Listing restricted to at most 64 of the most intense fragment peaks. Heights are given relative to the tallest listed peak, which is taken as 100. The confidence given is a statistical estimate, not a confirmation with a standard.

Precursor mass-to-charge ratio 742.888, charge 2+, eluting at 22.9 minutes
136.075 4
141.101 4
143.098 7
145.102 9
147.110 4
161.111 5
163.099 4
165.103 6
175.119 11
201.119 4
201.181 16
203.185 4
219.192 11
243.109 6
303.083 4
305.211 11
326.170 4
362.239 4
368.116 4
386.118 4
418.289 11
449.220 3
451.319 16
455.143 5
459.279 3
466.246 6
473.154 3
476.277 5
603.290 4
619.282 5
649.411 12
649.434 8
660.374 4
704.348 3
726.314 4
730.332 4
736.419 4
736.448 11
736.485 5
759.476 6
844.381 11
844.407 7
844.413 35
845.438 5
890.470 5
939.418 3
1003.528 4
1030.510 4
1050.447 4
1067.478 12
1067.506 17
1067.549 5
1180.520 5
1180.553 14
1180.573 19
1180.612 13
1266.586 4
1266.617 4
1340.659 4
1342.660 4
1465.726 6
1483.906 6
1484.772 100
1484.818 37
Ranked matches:
- (itraq8)-IQNVMEQYR (prob. 0.90)
Calculated monoisotopic mass: 1483.7760 Da
Share of listed intensity explained: 14%
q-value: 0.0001
Neutral mass: 1483.761 Da
Peak assignments:
136.075	imm(Y)
175.119	y(1)
305.211	tag ion
418.289	b(1)
449.220	y(3)-NH3
466.246	y(3)
726.314	y(5)
759.476	b(4)
939.418	y(7)
1050.447	y(8)-NH3
1067.506	y(8)

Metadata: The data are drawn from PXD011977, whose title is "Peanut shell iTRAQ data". The sample was obtained from Arachis hypogaea. Conditions of this sample: run type: fraction series; material: shell; extract: high-pH reversed-phase peptide fraction; itraq channels: mixed treatment conditions. Proteins were subjected to digestion with trypsin. Run on TripleTOF 5600.